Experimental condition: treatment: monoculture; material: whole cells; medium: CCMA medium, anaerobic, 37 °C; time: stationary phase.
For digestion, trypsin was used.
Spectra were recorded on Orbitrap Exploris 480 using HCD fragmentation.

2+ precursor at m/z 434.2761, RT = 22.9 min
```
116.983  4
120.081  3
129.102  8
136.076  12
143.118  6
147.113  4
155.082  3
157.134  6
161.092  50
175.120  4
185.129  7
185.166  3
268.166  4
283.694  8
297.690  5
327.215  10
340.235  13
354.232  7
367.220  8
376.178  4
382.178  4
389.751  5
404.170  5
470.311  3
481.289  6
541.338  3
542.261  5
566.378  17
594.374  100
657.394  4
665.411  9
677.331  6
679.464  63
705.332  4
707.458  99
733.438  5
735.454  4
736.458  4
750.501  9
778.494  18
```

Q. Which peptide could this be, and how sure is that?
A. GLRPGLIAA (confidence 0.95)

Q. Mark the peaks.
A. a2 (143.12); int. PG (155.08); int. IA-CO (157.13); y2 (161.09); int. IA (185.13); int. PGL (268.17); b6++ (297.69); b3 (327.22); b7++ (354.23); b8++ (389.75); b5 (481.29); y6 (541.34); a6 (566.38); b6 (594.37); a7 (679.46); b7 (707.46); a8 (750.50); b8 (778.49)

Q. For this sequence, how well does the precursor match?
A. Error in ppm: +4.4 (calculated m/z 434.2742).